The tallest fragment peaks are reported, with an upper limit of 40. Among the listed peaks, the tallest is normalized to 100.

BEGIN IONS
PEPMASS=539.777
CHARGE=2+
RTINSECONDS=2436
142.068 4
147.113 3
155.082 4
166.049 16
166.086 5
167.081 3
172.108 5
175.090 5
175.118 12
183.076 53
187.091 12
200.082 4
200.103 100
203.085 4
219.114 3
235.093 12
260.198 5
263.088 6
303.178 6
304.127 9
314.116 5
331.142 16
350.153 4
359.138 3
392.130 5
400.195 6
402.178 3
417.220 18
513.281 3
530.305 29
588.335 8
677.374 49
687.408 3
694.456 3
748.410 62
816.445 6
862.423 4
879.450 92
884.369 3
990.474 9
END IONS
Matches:
  AQMAFLNQR	99%
Theoretical neutral mass: 1077.5389 Da; Matched intensity: 81%; Protein match: Secretogranin-1 (CHGB, A0A140T885); Location: 179-187; Protein's organism: Bos taurus; Observed mass: 1077.539 Da; Order taken from the database: A1-Q2
Assigned peaks: 175.118: y1 +R | 303.178: y2 +Q | 417.220: y3 +N | 530.305: y4 +L | 677.374: y5 +F | 748.410: y6 +A | 879.450: y7 +M | 200.103: b2 +AQ | 331.142: b3 +M | 402.178: b4 +A | 400.195: y3-17 | 513.281: y4-17 | 862.423: y7-17 | 990.474: y8-17 | 183.076: b2-17 | 314.116: b3-17 | 172.108: a2 | 175.090: internal-MA-28 | 203.085: internal-MA | 219.114: internal-AF | 350.153: internal-MAF
Another precursor seems to contribute: MMEVAAADIK (2+), giving 147.113: y1 | 260.198: y2 | 263.088: b2 | 392.130: b3 | 588.335: y6 | 687.408: y7 | 816.445: y8

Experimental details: Material from Bos taurus was analysed. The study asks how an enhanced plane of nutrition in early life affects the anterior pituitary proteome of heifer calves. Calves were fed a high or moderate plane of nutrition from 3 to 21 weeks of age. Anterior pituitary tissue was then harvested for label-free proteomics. The sample: material: anterior pituitary; time: 21 weeks of age. The peptides come from proteins digested with trypsin. Fragmentation: HCD; instrument: Q Exactive HF.